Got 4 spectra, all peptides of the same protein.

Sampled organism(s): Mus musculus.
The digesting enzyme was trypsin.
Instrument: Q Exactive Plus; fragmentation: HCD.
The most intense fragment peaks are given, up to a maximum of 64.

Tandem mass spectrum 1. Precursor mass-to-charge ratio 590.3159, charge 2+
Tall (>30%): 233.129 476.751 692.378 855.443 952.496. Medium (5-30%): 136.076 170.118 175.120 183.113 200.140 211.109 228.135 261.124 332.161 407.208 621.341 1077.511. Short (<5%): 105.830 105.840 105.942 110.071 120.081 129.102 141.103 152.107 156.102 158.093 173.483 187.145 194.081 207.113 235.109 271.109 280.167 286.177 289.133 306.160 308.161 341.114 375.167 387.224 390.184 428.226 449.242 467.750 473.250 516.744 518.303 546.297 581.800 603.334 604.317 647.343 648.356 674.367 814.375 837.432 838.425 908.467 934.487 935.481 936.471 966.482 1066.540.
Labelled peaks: 136.076 -> imm Y, 158.093 -> y1-NH3, 175.120 -> y1, 200.140 -> a2, 207.113 -> internal YA-CO, 211.109 -> b2-NH3, 228.135 -> b2, 233.129 -> internal PY-CO, 235.109 -> internal YA, 261.124 -> internal PY, 286.177 -> internal AK(+86.04), 289.133 -> y2-NH3, 306.160 -> y2, 308.161 -> b3-NH3, 332.161 -> internal PYA, 375.167 -> internal NPY, 387.224 -> internal AK(+86.04)T, 390.184 -> y3-NH3, 407.208 -> y3, 428.226 -> y6++, 449.242 -> internal YAK(+86.04), 467.750 -> y7-H2O++, 476.751 -> y7++, 546.297 -> internal PYAK(+86.04), 581.800 -> prec-NH3++, 603.334 -> y4-H2O, 604.317 -> y4-NH3, 621.341 -> y4, 647.343 -> internal PYAK(+86.04)T, 674.367 -> y5-H2O, 692.378 -> y5, 837.432 -> y6-H2O, 855.443 -> y6, 934.487 -> y7-H2O, 952.496 -> y7, 1066.540 -> y8
Shortlist:
1) LNPYAK(+86.04)TMR 90%

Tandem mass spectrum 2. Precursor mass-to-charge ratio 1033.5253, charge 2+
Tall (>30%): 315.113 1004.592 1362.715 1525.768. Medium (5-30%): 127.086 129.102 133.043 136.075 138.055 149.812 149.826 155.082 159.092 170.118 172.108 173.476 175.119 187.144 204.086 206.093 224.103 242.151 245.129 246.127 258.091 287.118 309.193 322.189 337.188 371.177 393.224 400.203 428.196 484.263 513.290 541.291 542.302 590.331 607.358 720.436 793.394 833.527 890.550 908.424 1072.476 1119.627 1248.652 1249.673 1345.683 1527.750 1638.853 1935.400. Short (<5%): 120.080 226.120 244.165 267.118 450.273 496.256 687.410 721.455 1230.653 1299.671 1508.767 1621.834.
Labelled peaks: 120.080 -> imm F, 127.086 -> a2, 133.043 -> imm C(cam), 136.075 -> imm Y, 155.082 -> b2, 175.119 -> y1, 258.091 -> internal PC(+57.02), 287.118 -> a3, 315.113 -> b3, 322.189 -> y2, 371.177 -> internal PC(+57.02)I, 393.224 -> y3, 400.203 -> a4, 428.196 -> b4, 484.263 -> internal PC(+57.02)II, 590.331 -> y4-NH3, 607.358 -> y4, 720.436 -> y5, 833.527 -> y6, 890.550 -> y7, 1004.592 -> y8, 1119.627 -> y9, 1230.653 -> y10-H2O, 1248.652 -> y10, 1345.683 -> y11-NH3, 1362.715 -> y11, 1525.768 -> y12, 1621.834 -> y13-NH3, 1638.853 -> y13
Shortlist:
1) GPC(+57.02)IIYNEDNGIIK(+86.04)AFR 90%

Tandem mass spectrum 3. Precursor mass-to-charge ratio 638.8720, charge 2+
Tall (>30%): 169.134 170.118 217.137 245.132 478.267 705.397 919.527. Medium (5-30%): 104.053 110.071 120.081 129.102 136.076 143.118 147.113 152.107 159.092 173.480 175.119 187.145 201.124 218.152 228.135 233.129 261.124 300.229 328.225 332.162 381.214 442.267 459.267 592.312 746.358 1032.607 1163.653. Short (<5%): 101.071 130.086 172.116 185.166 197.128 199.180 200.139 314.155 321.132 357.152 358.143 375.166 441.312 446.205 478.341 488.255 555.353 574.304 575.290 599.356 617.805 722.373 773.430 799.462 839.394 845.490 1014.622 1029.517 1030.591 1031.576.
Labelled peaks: 104.053 -> imm M, 129.102 -> y1-H2O, 130.086 -> y1-NH3, 136.076 -> imm Y, 147.113 -> y1, 200.139 -> y2-H2O, 201.124 -> y2-NH3, 217.137 -> a2, 218.152 -> y2, 228.135 -> internal LN, 233.129 -> internal PY-CO, 245.132 -> b2, 261.124 -> internal PY, 300.229 -> internal LK(+86.04)-CO, 328.225 -> internal LK(+86.04), 332.162 -> internal PYA, 375.166 -> internal NPY, 381.214 -> y3, 442.267 -> internal K(+86.04)LN, 446.205 -> internal NPYA, 459.267 -> internal MLK(+86.04), 478.267 -> y4, 488.255 -> internal LNPY, 555.353 -> internal LK(+86.04)LN, 575.290 -> y5-NH3, 592.312 -> y5, 705.397 -> y6, 919.527 -> y7, 1032.607 -> y8, 1163.653 -> y9
Shortlist:
1) IMLK(+86.04)LNPYAK 90%

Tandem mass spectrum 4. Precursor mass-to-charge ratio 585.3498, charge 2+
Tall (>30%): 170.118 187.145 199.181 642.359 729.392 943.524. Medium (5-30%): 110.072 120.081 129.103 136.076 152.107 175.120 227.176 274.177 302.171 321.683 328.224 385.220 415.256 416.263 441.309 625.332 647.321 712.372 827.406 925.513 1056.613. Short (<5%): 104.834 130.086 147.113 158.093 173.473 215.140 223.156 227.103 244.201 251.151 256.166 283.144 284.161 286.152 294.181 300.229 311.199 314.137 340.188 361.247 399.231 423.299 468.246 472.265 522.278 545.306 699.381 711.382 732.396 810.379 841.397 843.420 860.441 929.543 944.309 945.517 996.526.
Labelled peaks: 158.093 -> y1-NH3, 175.120 -> y1, 199.181 -> a2, 227.103 -> internal PE, 227.176 -> b2, 274.177 -> internal K(+86.04)S-CO, 284.161 -> internal K(+86.04)S-H2O, 286.152 -> y2-NH3, 300.229 -> internal LK(+86.04)-CO, 302.171 -> internal K(+86.04)S, 314.137 -> internal SPE, 321.683 -> y5++, 328.224 -> internal LK(+86.04), 340.188 -> internal PEI, 415.256 -> internal LK(+86.04)S, 416.263 -> y3, 423.299 -> b3-H2O, 441.309 -> b3, 468.246 -> internal PEIQ, 472.265 -> y7++, 545.306 -> y4, 625.332 -> y5-NH3, 642.359 -> y5, 711.382 -> y6-H2O, 729.392 -> y6, 925.513 -> y7-H2O, 943.524 -> y7, 1056.613 -> y8
Shortlist:
1) ILK(+86.04)SPEIQR 90%

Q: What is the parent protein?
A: Large ribosomal subunit protein uL4 (Rpl4, Q9D8E6).

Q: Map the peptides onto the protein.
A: GPCIIYNEDNGIIKAFR (206-222), ILKSPEIQR (292-300), IMLKLNPYAK (324-333), LNPYAKTMR (328-336).

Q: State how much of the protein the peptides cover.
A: Of the 419 residues in the protein, the peptides cover 39, or 9%.